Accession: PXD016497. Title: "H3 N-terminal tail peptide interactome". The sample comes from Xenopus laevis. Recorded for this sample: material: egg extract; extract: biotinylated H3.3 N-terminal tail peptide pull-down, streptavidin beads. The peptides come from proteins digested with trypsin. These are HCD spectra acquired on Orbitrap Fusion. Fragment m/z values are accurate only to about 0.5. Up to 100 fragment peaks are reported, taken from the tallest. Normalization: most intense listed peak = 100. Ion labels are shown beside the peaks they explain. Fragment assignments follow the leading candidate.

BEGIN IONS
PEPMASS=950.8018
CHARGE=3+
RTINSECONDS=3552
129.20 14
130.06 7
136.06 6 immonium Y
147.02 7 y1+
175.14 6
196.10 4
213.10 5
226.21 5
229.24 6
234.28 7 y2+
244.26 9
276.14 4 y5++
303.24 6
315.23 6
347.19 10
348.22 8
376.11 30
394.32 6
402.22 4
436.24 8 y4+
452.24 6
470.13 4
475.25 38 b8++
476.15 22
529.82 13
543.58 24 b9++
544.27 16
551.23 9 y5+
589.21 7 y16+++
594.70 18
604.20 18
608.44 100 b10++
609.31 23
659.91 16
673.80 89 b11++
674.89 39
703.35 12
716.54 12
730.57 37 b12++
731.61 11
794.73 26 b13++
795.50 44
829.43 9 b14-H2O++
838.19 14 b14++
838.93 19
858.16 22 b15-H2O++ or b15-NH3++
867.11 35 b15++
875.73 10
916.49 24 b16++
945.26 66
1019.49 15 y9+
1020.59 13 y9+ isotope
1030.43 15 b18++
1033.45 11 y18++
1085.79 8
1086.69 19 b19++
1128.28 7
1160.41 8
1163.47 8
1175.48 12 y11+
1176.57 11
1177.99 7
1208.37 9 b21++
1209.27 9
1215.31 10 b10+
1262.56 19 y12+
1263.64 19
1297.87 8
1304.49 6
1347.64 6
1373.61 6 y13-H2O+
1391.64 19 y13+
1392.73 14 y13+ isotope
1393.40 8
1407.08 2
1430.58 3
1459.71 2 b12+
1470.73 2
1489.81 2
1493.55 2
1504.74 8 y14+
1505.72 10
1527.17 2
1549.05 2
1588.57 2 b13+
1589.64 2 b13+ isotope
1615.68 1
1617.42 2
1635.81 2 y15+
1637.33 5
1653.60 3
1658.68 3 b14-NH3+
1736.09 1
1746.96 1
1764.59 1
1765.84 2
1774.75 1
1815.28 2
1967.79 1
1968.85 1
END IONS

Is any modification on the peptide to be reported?
Negative.

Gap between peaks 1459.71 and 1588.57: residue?
Observed 128.86, residue mass 129.04, matched to glutamate (E).

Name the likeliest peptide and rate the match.
TREGNDLYHEMIESGVINLKDTTSK [confident, 99%]

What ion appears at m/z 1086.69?
The ion b19++ accounts for m/z 1086.69: the first 19 residues (TREGNDLYHEMIESGVINL), charge 2+.